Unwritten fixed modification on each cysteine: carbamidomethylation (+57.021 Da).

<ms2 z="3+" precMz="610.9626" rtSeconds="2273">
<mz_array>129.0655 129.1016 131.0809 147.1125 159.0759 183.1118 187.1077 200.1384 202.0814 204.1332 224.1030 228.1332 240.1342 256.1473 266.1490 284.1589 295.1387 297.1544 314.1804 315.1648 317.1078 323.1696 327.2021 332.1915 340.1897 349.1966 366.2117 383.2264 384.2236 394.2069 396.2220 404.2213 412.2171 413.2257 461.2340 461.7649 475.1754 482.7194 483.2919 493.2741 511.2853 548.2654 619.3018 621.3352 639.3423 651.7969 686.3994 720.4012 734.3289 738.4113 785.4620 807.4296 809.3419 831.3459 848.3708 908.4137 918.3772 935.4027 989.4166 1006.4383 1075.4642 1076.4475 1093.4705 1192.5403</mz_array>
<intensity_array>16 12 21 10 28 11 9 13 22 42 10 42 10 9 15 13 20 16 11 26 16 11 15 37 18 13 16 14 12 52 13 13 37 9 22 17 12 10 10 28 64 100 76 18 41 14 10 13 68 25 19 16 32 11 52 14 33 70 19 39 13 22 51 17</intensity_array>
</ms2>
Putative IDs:
* AGPSVVQVSASNDASEQGK, high, 99%
PTMs: none
Calculated mass: 1829.8755 Da
Mass error: -5.2 ppm
Matched intensity: 83%
Cleavages seen: 15 of 18
Observed mass: 1829.866 Da
Stretches of unproven order: A1-G2, P3-V5
Peak annotations: b2 at 129.0655 | y1-H2O at 129.1016 | int SA-CO at 131.0809 | y1 at 147.1125 | int SA at 159.0759 | y2-NH3 at 187.1077 | int VQ-CO at 200.1384 | int SN at 202.0814 | y2 at 204.1332 | int VQ at 228.1332 | int PSV-H2O at 266.1490 | int PSV at 284.1589 | b4-H2O at 295.1387 | y3-H2O at 314.1804 | y3-NH3 at 315.1648 | int SND at 317.1078 | int VVQ at 327.2021 | y3 at 332.1915 | int PSVV at 383.2264 | a5 at 384.2236 | b5-H2O at 394.2069 | b5 at 412.2171 | y4 at 461.2340 | a6 at 483.2919 | b6-H2O at 493.2741 | b6 at 511.2853 | y5 at 548.2654 | y6 at 619.3018 | b7-H2O at 621.3352 | b7 at 639.3423 | y13-H2O++ at 651.7969 | b8-H2O at 720.4012 | y7 at 734.3289 | b8 at 738.4113 | b9-H2O at 807.4296 | y8-NH3 at 831.3459 | y8 at 848.3708 | y9-NH3 at 918.3772 | y9 at 935.4027 | y10-NH3 at 989.4166 | y10 at 1006.4383 | y11-H2O at 1075.4642 | y11-NH3 at 1076.4475 | y11 at 1093.4705 | y12 at 1192.5403

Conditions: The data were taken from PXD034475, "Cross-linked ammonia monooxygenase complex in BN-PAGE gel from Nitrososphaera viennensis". The sample comes from Nitrososphaera viennensis EN76. Sample details: strain: EN76; material: membrane protein complex (ammonia monooxygenase band); treatment: DSSO cross-linking; medium: freshwater medium with ammonium chloride and pyruvate, continuous culture; extract: DDM membrane extract, BN-PAGE band 7. The proteins underwent trypsin digestion. The mass spectrometer used was Q Exactive HF, with HCD as the fragmentation method.